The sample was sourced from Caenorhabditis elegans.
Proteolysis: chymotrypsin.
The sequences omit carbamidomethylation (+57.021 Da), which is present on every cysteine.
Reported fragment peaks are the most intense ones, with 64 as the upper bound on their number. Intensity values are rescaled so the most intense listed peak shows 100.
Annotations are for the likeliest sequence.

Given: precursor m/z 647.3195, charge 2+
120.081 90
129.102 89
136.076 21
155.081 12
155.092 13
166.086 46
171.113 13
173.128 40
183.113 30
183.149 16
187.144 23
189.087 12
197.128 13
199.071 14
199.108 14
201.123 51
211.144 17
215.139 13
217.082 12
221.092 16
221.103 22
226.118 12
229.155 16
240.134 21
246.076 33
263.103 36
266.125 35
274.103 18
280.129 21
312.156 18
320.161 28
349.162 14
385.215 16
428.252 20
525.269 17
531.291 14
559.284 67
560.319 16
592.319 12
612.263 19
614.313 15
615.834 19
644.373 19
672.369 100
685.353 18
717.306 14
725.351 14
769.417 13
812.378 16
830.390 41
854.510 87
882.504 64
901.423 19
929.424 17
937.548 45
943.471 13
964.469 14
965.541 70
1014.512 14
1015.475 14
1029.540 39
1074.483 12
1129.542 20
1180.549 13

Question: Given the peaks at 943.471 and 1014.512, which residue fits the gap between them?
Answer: It works out to 71.041, which fits alanine (A) (residue mass 71.037).

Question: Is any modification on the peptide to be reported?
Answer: No, none to report.

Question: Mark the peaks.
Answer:
F immonium	120.08
y1	166.09
a2	173.13
b2-H2O	183.11
b2	201.12
y2-NH3	263.10
int. SEG	274.10
y2	280.13
b3-H2O	312.16
int. KDLA	428.25
b8-H2O	812.38
b8	830.39
b9	943.47
y9	964.47
b10	1014.51
y11	1180.55

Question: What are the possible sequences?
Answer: {"LSEGAEKDLANF": 0.99}

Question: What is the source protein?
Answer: Calnexin (cnx-1, P34652), residues 160 to 171.